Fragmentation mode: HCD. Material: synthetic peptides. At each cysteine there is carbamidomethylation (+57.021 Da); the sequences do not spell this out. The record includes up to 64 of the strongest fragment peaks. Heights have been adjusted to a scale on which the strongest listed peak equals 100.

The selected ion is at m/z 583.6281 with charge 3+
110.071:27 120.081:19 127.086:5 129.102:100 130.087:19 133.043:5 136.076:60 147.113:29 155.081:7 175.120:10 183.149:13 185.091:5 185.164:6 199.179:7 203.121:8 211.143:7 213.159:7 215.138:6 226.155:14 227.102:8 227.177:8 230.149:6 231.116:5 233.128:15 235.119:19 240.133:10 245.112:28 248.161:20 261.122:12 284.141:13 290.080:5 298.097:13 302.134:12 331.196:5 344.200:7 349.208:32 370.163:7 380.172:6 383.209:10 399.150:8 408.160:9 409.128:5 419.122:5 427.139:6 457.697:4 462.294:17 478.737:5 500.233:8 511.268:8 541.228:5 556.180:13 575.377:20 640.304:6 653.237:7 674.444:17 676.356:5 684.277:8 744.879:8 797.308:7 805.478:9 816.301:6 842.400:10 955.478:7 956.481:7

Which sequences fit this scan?
YPHCEEKMVIITTK (99%)

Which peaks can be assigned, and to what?
110.071 (imm(H)); 129.102 (y1-H2O); 130.087 (y1-NH3); 133.043 (imm(C(cam))); 136.076 (imm(Y)); 147.113 (y1); 230.149 (y2-H2O); 233.128 (a2); 248.161 (y2); 261.122 (b2); 331.196 (y3-H2O); 344.200 (internal-MVI); 349.208 (y3); 380.172 (b3-H2O); 409.128 (internal-HCE-H2O); 419.122 (internal-CEE); 427.139 (internal-HCE); 462.294 (y4); 556.180 (internal-HCEE); 575.377 (y5); 653.237 (internal-PHCEE); 674.444 (y6); 676.356 (y11++); 744.879 (y12++); 805.478 (y7); 816.301 (b6)